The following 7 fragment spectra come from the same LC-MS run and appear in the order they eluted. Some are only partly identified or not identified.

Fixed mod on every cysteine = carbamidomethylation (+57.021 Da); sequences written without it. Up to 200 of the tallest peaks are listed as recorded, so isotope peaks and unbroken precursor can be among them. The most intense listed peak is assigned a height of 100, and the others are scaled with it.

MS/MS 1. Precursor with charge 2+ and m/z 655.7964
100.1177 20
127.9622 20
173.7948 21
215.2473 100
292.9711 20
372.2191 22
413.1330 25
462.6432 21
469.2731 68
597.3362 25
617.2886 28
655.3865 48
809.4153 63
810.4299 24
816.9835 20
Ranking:
1. EADDAPDQPPQK	probable
Modifications: none
Molecular formula: C54H83N15O23
Protein match: Mycocerosic acid synthase-like polyketide synthase (pks5, O53901)
Annotated peaks:
469.2731: y(4)
809.4153: y(7)
597.3362: y(5)
413.1330: b(4)-18
372.2191: y(3)

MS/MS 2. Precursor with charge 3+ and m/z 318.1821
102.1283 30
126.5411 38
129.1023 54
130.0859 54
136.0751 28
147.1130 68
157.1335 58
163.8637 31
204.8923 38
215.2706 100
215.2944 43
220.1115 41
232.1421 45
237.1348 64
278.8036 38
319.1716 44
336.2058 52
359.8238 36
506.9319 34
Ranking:
1. VHVLNASGR	probable
Modifications: none
Molecular formula: C40H69N15O12
Protein match: Cell envelope integrity protein Cei (cei, I6Y1I5)
Annotated peaks:
237.1348: b(2)
336.2058: b(3)
232.1421: y(2)

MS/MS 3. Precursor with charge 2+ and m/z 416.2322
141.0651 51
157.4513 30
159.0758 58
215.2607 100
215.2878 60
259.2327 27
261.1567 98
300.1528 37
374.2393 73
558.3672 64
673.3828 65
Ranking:
1. GTDALIGGK	confident
Modifications: none
Molecular formula: C35H62N10O13
Protein match: Adenosylhomocysteinase (ahcY, P9WGV3)
Annotated peaks:
261.1567: y(3)
374.2393: y(4)
673.3828: y(7)
558.3672: y(6)
159.0758: b(2)
141.0651: b(2)-18
300.1528: int(DAL)

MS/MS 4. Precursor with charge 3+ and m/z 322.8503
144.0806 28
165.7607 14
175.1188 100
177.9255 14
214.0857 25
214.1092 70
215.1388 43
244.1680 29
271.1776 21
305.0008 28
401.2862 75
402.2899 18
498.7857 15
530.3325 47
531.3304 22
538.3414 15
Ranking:
1. DEALHLIR	probable
Modifications: none
Molecular formula: C42H71N13O13
Protein match: Uncharacterized protein Rv2226 (Rv2226, P9WLH9)
Annotated peaks:
175.1188: y(1)
401.2862: y(3)
271.1776: y(2)-17
402.2899: y(3) M+1
538.3414: y(4)

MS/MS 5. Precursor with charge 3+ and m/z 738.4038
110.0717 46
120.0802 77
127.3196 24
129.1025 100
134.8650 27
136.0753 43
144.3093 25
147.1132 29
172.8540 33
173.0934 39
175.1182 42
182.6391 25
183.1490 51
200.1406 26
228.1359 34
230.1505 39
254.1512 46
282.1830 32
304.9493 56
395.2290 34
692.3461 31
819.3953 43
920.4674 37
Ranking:
1. ATVNLTKPIANGLTYNFTFK	probable
Modifications: none
Molecular formula: C103H161N25O29
Protein match: Putative lipoprotein LpqE (lpqE, P9WK63)
Annotated peaks:
129.1025: y(1)-18
120.0802: imm. F
254.1512: b(3)-18
136.0753: imm. Y
819.3953: y(6)
173.0934: b(2)
920.4674: y(7)
395.2290: y(3)
282.1830: int(PIA)
147.1132: y(1)

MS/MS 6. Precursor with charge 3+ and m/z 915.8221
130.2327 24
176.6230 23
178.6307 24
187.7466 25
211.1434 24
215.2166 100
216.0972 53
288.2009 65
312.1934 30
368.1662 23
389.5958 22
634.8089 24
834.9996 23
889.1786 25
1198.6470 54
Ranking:
1. TNPLTLVIQTSNHQPVTDAQIADIR	possible
Annotated peaks:
288.2009: y(2)
1198.6470: y(11)
216.0972: b(2)
312.1934: int(PLT)

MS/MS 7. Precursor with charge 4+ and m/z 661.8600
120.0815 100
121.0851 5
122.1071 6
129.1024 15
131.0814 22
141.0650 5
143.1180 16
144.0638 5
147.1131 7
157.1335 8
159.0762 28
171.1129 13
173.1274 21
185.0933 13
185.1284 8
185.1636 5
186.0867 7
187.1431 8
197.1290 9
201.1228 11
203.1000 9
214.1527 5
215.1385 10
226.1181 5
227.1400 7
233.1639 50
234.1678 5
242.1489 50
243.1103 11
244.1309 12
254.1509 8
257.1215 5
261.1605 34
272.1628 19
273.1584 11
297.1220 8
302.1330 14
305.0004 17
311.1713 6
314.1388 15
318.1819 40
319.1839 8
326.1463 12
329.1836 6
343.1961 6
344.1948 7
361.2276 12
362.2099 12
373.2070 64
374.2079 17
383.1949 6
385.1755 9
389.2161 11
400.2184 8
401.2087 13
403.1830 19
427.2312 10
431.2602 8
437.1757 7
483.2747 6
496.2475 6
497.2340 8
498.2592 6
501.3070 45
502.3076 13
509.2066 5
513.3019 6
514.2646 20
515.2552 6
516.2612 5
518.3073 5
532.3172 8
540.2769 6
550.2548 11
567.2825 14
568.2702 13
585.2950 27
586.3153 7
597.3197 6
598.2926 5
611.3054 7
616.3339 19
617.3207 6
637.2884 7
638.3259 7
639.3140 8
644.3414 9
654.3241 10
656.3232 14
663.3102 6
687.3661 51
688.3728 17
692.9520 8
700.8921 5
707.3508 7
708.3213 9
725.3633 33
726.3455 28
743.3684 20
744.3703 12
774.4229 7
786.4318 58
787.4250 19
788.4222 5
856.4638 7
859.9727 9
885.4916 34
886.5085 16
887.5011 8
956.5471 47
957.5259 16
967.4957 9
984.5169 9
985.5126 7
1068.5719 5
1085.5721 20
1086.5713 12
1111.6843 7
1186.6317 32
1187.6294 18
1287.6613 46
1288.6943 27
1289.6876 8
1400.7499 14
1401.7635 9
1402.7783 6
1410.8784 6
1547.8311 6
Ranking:
1. SALQNAASIAGLFLTTEAVVADKPEK	confident
Modifications: none
Molecular formula: C117H194N30O39
Protein match: Chaperonin GroEL 2 (groEL2, P9WPE7)
Annotated peaks:
120.0815: imm. F
373.2070: y(3)
786.4318: y(7)
687.3661: y(6)
233.1639: int(LF-28)
242.1489: y(4)-18^2
956.5471: y(9)
1287.6613: y(12)
501.3070: y(4)
318.1819: int(GLF)
261.1605: int(LF)
885.4916: y(8)
725.3633: b(8)-18
1186.6317: y(11)
726.3455: b(8)-17
159.0762: b(2)
585.2950: b(6)
131.0814: a(2)
173.1274: int(SI-28)
514.2646: b(5)
743.3684: b(8)
1085.5721: y(10)
272.1628: b(3)
616.3339: y(5)
403.1830: int(TTEA)
1187.6294: y(11) M+1
688.3728: y(6) M+1
374.2079: y(3) M+1
143.1180: int(GL-28)
129.1024: y(1)-18
302.1330: int(TEA)
1400.7499: y(13)
567.2825: b(6)-18
656.3232: b(7)
171.1129: int(GL)
502.3076: y(4) M+1
568.2702: b(6)-17
362.2099: int(FLT)
1086.5713: y(10) M+1
744.3703: b(8) M+1
244.1309: int(DK)
201.1228: int(SI)
243.1103: int(QN)
389.2161: int(AGLF)
215.1385: int(LT)
427.2312: int(ALQN)
967.4957: b(11)-17
1401.7635: y(13) M+1
984.5169: b(11)
197.1290: int(LT-18)
644.3414: y(12)^2
497.2340: b(5)-17
319.1839: int(GLF) M+1
157.1335: int(AL-28)
254.1509: b(3)-18
639.3140: b(7)-17
185.1284: int(AL)
187.1431: int(LT-28)
400.2184: b(4)
638.3259: b(7)-18
344.1948: int(FLT-18)
985.5126: b(11) M+1
856.4638: b(9)
147.1131: y(1)
186.0867: int(NA)
774.4229: y(14)^2
1402.7783: y(13) M+2
496.2475: b(5)-18
343.1961: int(AASI)
383.1949: b(4)-17
1547.8311: y(14)
329.1836: int(SIAG)
141.0650: b(2)-18
1068.5719: y(10)-17
121.0851: imm. F M+1
700.8921: y(13)^2
234.1678: int(LF-28) M+1

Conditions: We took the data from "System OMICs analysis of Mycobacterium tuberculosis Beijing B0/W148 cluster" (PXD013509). The sample derives from Mycobacterium tuberculosis. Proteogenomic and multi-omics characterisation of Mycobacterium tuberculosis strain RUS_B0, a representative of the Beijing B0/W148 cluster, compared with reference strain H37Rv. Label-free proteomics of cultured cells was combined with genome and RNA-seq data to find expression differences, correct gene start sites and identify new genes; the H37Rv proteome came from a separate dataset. Cells grown statically in Middlebrook 7H9 with OADC, bead-beating lysis, SDS/DTT, 1D SDS-PAGE, in-gel trypsin digestion (fractionated or total load), C18 cleanup; nano-LC C18 with Q Exactive HF, data-dependent top-25 HCD. Sample details: material: cells; medium: Middlebrook 7H9 with OADC; extract: whole-cell lysate, in-gel trypsin digest. Peptides were generated by digestion with trypsin.